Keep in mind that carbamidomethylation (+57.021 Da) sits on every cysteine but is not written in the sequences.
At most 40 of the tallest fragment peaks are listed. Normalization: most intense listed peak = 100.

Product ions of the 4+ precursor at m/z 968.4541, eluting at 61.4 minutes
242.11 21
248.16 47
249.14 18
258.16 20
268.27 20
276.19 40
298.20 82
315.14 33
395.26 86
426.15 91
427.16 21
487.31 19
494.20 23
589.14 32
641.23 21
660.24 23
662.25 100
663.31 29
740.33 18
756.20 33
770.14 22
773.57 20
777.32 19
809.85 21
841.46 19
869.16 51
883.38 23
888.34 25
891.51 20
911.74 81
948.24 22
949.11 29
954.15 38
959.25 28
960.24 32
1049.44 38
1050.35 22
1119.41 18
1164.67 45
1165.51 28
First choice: M(+15.99)QGYDVLHPMGWDAFGLPAEQYALDTGNDPAVFTK, probability 85%
Molecular formula: C175H252N42O54S2
Calculated monoisotopic mass: 3869.7705 Da
Intensity explained: 44%
Cleavages seen: 12 of 34
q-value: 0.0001
Taxon: Bacillus subtilis
Neutral mass: 3869.787 Da
Labelled peaks:
242.11 21 n/a
248.16 47 y2
249.14 18 n/a
258.16 20 b2-H2O
268.27 20 n/a
276.19 40 b2
298.20 82 n/a
315.14 33 n/a
395.26 86 y3
426.15 91 n/a
427.16 21 n/a
487.31 19 n/a
494.20 23 y4
589.14 32 n/a
641.23 21 n/a
660.24 23 n/a
662.25 100 y6
663.31 29 y6 isotope
740.33 18 n/a
756.20 33 y14 2+
770.14 22 n/a
773.57 20 n/a
777.32 19 y7
809.85 21 n/a
841.46 19 n/a
869.16 51 n/a
883.38 23 n/a
888.34 25 n/a
891.51 20 y8
911.74 81 n/a
948.24 22 y9
949.11 29 n/a
954.15 38 n/a
959.25 28 n/a
960.24 32 b8
1049.44 38 y10
1050.35 22 y10 isotope
1119.41 18 n/a
1164.67 45 y11
1165.51 28 y11 isotope

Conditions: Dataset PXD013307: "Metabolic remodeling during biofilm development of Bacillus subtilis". The analysed material came from Bacillus subtilis subsp. subtilis NCIB 3610 = ATCC 6051 = DSM 10. Sample details: strain: NCIB 3610; material: pellicle biofilm cells; time: 28 h. Protease used: trypsin. Note that fragmentation was by HCD. Expect fragment mass errors of up to 0.5 m/z.